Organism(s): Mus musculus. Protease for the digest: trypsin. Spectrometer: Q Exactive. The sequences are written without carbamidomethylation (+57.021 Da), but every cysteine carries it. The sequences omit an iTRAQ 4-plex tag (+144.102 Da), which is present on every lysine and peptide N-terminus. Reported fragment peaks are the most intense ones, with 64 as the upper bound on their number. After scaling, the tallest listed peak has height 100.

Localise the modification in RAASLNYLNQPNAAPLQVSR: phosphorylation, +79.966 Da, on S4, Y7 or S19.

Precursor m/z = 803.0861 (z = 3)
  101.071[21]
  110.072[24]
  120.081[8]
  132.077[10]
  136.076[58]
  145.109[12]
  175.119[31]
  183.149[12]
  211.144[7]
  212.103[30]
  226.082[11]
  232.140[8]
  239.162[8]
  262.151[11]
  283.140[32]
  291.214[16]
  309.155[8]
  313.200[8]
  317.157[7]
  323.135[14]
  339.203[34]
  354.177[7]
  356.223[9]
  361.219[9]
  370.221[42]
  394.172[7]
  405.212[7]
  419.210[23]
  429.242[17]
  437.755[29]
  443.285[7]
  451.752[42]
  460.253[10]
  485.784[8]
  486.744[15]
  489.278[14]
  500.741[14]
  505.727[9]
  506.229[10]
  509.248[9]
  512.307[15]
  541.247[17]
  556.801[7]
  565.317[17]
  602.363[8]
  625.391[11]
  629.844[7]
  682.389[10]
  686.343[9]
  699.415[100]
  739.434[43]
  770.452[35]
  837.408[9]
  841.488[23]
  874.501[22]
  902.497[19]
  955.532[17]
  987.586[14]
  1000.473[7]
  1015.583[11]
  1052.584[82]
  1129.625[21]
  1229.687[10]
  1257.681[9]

Agreement with b6++ at 419.210 and b6 at 837.408 is found for S4 but not for Y7. Modification at S4 explains y6 at 699.415, y7 at 770.452 and y10 at 1052.584; modification at S19 does not. S4 bears the modification, and the peptide is RAAS[Phospho]LNYLNQPNAAPLQVSR.

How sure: confident, 99%
Fragment matches: 699.415 y6 | 1052.584 y10 | 136.076 imm. Y | 739.434 b6-H3PO4 | 370.221 b6-H3PO4++ | 451.752 b7-H3PO4++ | 770.452 y7 | 339.203 int. PLQ | 283.140 int. PNA | 175.119 y1 | 212.103 int. PN | 419.210 b6++ | 841.488 y8 | 101.071 imm. Q | 1129.625 b9-H3PO4 | 902.497 b7-H3PO4 | 955.532 y9 | 565.317 b9-H3PO4++ | 512.307 b4-H3PO4 | 500.741 b7++ | 489.278 y4 | 145.109 intact tag | 183.149 int. PL-CO | 625.391 b5-H3PO4 | 1015.583 b8-H3PO4 | 262.151 y2 | 682.389 y6-NH3 | 361.219 y3 | 1257.681 b10-H3PO4 | 837.408 b6 | 313.200 b5-H3PO4++ | 602.363 y5 | 354.177 int. PNAA | 1000.473 b7 | 211.144 int. PL | 443.285 b3